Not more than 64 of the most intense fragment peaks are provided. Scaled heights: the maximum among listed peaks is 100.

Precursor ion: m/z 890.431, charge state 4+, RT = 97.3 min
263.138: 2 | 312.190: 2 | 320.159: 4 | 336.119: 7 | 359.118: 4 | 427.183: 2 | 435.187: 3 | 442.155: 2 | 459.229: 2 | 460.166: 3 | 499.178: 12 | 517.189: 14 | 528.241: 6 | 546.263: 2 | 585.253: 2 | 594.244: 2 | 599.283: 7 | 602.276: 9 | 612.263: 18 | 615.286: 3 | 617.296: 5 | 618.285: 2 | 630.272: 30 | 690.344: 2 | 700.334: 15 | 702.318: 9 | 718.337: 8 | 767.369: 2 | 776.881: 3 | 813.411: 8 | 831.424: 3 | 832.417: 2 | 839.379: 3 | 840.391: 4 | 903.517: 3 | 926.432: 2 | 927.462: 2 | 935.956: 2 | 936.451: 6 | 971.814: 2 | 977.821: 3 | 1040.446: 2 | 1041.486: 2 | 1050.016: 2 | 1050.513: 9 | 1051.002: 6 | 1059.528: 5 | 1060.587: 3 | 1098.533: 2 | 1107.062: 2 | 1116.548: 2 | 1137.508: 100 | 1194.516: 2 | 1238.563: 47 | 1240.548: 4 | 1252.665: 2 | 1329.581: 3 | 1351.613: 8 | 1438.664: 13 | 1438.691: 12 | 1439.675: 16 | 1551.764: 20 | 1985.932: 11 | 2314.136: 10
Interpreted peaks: YV internal (263.138), PLT internal (312.190), GYV internal (320.159), TM[Oxidation]S internal (336.119), b4 (359.118), DGYV internal (435.187), b5-H2O (442.155), PLTM[Oxidation] internal (459.229), b5 (460.166), b6-H2O (499.178), b6 (517.189), a7 (602.276), b7-H2O (612.263), y4 (615.286), PLTM[Oxidation]SA internal (617.296), b7 (630.272), y18³⁺ (700.334), y5 (702.318), y13-H2O²⁺ (767.369), y6 (839.379), y16²⁺ (935.956), y8 (1040.446), y18-NH3²⁺ (1041.486), y18²⁺ (1050.016), y9 (1137.508), y10 (1238.563), b14-H2O (1329.581), y12 (1438.664), y12 13C (1439.675), y13 (1551.764), y17 (1985.932)
Candidate: DGGETGIPLTM[Oxidation]SATILDGYVLSLTPNSHSYNYR
Estimated probability: 99%
Could also be: nothing close
Mods: oxidation on M11 | Calculated mass: 3557.6984 Da | Intensity explained: 73% | Cleavages seen: 15 of 32 | Organism: Sordaria macrospora

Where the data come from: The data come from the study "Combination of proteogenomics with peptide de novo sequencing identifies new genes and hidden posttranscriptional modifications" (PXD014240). The material is from Sordaria macrospora. The enzyme used for digestion was trypsin.